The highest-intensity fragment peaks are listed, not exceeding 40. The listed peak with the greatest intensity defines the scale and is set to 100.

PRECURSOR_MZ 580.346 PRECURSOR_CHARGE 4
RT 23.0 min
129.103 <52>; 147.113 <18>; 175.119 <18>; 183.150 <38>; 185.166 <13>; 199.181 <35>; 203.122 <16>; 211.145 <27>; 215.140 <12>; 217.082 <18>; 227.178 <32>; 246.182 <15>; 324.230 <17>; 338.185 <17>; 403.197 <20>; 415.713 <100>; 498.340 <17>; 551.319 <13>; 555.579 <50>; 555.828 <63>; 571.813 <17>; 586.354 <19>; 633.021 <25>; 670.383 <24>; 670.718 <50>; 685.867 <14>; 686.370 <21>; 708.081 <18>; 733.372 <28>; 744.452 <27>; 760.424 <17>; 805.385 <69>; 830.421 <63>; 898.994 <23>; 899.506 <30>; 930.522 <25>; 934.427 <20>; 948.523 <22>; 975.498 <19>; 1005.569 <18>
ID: VPIIVAINKIDKENANPDKVK [very likely, 90%]
Mods: none
Calculated monoisotopic mass: 2317.3369 Da
Intensity explained: 26%
Cleavages seen: 9 of 20
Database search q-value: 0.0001
Identified fragments:
| m/z | ion |
|---|---|
| 147.113 | y1 |
| 246.182 | y2 |
| 586.354 | y5 |
| 571.813 | y10(2+) |
| 685.867 | y12(2+) |
| 898.994 | y16(2+) |
| 948.523 | y17(2+) |
| 670.383 | y18(3+) |
| 708.081 | y19(3+) |
| 129.103 | y1-H2O |
| 670.718 | y18(3+) isotope |
| 686.370 | y12(2+) isotope |

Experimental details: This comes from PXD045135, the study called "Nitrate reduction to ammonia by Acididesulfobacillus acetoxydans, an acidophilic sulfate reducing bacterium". Organism of origin: Acididesulfobacillus acetoxydans. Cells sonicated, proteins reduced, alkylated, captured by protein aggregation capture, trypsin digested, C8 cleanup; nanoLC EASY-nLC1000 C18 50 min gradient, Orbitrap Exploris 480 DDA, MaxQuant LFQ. Recorded for this sample: strain: DSM 29876; material: cells; medium: anoxic basal medium with glycerol and yeast extract; time: mid-exponential phase; treatment: nitrate as electron acceptor (20 mM nitrate). The protein sample was treated with trypsin for digestion. Precursors were fragmented using HCD; instrument: Orbitrap Exploris 480.